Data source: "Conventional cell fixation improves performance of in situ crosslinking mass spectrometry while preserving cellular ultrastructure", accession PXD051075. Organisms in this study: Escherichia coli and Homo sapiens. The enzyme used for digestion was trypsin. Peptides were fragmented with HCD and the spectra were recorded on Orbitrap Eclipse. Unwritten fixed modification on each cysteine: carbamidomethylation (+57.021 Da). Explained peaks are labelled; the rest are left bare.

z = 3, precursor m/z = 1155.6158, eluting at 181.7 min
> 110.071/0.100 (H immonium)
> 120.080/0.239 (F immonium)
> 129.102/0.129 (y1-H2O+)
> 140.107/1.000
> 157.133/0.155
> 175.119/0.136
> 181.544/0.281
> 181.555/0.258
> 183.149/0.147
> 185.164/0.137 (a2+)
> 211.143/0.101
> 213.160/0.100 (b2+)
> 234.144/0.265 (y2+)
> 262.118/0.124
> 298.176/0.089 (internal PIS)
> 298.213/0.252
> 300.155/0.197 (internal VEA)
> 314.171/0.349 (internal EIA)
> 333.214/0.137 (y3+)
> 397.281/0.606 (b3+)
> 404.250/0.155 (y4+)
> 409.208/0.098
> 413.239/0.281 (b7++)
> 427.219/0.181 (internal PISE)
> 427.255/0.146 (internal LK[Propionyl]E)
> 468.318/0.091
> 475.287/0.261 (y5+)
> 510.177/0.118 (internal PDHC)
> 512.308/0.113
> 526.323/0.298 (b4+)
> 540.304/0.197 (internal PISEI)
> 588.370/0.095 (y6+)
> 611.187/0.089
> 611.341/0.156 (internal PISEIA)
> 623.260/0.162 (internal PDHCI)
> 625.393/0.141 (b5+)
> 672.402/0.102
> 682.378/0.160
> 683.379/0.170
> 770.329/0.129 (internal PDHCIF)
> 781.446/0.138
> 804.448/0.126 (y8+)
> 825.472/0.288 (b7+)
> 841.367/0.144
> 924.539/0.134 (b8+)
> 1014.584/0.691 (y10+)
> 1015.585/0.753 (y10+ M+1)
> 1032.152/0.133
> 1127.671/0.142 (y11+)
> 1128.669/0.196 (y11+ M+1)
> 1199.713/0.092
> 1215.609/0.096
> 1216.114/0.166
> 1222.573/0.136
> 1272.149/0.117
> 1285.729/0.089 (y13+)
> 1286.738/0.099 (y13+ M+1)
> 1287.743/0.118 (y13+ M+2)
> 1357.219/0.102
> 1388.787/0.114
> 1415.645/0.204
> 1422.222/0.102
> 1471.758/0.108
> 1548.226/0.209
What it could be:
1. VLK[Propionyl]EVEAVIPDHCIFASNTSALPISEIAAVSK (about even)
Measured neutral mass: 3463.826 Da